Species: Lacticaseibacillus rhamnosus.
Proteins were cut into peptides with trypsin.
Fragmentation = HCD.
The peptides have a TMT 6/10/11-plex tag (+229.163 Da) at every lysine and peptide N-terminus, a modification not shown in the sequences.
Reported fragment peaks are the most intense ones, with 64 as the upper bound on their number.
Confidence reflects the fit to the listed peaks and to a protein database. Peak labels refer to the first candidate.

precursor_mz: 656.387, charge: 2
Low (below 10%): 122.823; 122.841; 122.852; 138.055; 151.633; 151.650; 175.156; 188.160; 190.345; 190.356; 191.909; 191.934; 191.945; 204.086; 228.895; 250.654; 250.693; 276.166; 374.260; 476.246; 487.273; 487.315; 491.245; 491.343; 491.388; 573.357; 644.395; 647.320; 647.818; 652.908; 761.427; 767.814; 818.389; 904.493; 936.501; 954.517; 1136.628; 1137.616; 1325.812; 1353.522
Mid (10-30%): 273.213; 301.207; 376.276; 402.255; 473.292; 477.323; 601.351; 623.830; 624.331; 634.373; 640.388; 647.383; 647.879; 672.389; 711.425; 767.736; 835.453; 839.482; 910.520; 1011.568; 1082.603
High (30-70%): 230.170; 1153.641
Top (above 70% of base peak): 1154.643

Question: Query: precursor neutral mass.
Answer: 1310.759 Da. Working: subtract the proton mass 1.00728 from the m/z, then multiply by 2.

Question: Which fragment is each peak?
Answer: 376.276 -> y1+; 477.323 -> y2+; 640.388 -> y3+; 711.425 -> y4+; 839.482 -> y5+; 910.520 -> y6+; 1011.568 -> y7+; 301.207 -> b1+; 402.255 -> b2+; 473.292 -> b3+; 601.351 -> b4+; 672.389 -> b5+; 835.453 -> b6+; 936.501 -> b7+; 273.213 -> a1+; 374.260 -> a2+; 573.357 -> a4+; 644.395 -> a5+; 647.383 -> prec-H2O++; 647.879 -> prec-NH3++; 230.170 -> whole tag

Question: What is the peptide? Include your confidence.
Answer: ATAQAYTK [secure]

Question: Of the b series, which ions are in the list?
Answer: b1, b2, b3, b4, b5, b6 and b7.

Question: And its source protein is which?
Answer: Cell division protein FtsI (BWR10_01845, A0AAX0K4C8), residues 40 to 47 (other genes whose proteins hold it: 3).

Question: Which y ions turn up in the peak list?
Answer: y1, y2, y3, y4, y5, y6 and y7.